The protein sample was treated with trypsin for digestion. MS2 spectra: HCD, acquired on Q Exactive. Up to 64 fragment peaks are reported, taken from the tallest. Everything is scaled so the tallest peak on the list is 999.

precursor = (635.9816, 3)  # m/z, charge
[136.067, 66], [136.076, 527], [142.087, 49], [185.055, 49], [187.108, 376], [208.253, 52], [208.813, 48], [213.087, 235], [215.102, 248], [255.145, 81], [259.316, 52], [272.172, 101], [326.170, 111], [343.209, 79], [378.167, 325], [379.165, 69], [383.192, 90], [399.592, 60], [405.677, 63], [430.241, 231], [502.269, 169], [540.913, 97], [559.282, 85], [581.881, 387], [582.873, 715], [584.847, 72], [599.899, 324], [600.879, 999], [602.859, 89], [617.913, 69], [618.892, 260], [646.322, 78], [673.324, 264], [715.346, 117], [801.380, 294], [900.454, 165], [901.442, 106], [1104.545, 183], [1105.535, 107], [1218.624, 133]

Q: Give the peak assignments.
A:
ion	m/z
y2	272.172
y3	343.209
y4	430.241
y5	559.282
y6	673.324
y7	801.380
y8	900.454
y10	1104.545
b2	215.102
b3	378.167
y2-NH3	255.145
a2	187.108
internal PD	213.087
internal PDL	326.170
internal PDLG	383.192
imm Y	136.076

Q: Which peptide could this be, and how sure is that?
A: DVYVPDLGFVQNESAPR
Match confidence: 0.99
Competing matches: -

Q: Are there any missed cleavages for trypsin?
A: Missed sites: 0.

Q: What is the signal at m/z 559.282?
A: Ion: y5. m/z: 559.282. Corresponds to the last 5 residues (ESAPR), charge 1+.

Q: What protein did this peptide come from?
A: Beta-fructofuranosidase, insoluble isoenzyme CWINV3 (CWINV3, Q67XZ3, Arabidopsis thaliana), residues 286 to 302 (not unique: other genes encoding it, 4).